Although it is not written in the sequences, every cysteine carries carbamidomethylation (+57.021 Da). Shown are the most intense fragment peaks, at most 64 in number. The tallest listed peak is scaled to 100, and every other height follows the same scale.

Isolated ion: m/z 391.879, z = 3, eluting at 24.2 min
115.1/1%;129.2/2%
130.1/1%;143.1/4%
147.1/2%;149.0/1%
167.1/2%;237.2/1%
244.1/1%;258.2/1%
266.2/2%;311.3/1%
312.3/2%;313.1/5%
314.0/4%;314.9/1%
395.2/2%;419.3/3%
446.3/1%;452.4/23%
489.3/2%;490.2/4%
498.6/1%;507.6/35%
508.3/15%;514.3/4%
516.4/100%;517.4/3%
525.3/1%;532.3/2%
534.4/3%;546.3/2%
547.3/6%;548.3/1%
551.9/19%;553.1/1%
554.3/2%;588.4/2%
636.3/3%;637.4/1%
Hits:
1. AAQDQIGASGKK - secure, 99%
PTMs: none | Monoisotopic mass: 1172.6149 Da | Explained intensity: 59% | Bonds covered: 6 of 11 | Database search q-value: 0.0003 | Protein: oxoglutarate dehydrogenase (succinyl-transferring) (B9G79_05650, A0A1Z3N6K0) | Protein positions: 300-311 | Organism: Bdellovibrio bacteriovorus | Precursor neutral mass: 1172.615 Da
Interpreted peaks:
143.1	b2
419.3	y4
452.4	y9++
490.2	y5
516.4	y10++
547.3	y6
548.3	y6 isotope
551.9	y11++

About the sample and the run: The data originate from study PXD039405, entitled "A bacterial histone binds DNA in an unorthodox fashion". Sample conditions: organism: Bdellovibrio bacteriovorus; material: cells; extract: sucrose gradient top fraction (soluble cytosolic proteins); method: LTQ Orbitrap Velos, CID, 120 min stepped gradient. Peptides were produced with trypsin as the protease. Peptide fragmentation: CID. The fragment scans are low resolution (about ±0.5 m/z).